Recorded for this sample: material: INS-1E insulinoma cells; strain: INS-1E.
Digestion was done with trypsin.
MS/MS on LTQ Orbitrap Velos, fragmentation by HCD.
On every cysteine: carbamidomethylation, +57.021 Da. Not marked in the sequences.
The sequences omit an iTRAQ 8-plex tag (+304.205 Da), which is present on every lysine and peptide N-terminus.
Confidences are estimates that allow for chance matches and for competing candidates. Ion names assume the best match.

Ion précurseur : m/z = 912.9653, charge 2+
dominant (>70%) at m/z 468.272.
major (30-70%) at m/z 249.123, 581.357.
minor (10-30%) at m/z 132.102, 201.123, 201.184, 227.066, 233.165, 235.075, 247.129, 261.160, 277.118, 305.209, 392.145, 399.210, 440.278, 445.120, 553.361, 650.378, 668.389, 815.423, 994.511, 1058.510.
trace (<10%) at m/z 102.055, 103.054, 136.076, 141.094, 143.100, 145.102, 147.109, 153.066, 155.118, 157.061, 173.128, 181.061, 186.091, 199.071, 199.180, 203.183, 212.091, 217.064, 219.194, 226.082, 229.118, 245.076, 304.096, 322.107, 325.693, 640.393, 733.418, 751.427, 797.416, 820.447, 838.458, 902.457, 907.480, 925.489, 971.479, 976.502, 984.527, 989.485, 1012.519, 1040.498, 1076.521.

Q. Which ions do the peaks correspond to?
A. 102.06 immonium E, 132.10 y(1), 136.08 immonium Y, 173.13 int(LS-CO), 201.12 int(LS), 217.06 int(SM[Oxidation]-H2O), 227.07 int(ED-H2O), 229.12 y(2)-H2O, 233.17 int(IF-CO), 235.08 int(SM[Oxidation]), 245.08 int(ED), 247.13 y(2), 249.12 int(FE-CO), 261.16 int(IF), 277.12 int(FE), 304.10 int(SM[Oxidation]S-H2O), 305.21 intact tag, 322.11 int(SM[Oxidation]S), 392.15 int(FED), 440.28 a(1), 468.27 b(1), 553.36 a(2), 581.36 b(2), 640.39 a(3), 650.38 b(3)-H2O, 668.39 b(3), 751.43 b(4)-CH4SO, 797.42 b(4)-H2O, 815.42 b(4), 838.46 b(5)-CH4SO, 902.46 b(5), 925.49 b(6)-CH4SO, 971.48 b(6)-H2O, 989.49 b(6), 1012.52 b(7)-CH4SO, 1058.51 b(7)-H2O, 1076.52 b(7)

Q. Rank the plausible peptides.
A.
1. YLSM[Oxidation]SSSIIFEDI (0.99)

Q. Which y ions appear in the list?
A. y1 and y2.

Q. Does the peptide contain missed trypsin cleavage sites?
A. No missed cleavages.

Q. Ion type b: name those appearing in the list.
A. b1, b2, b3, b4, b5, b6 and b7.

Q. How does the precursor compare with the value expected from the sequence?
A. The expected m/z is 912.9658, making the error -0.5 ppm.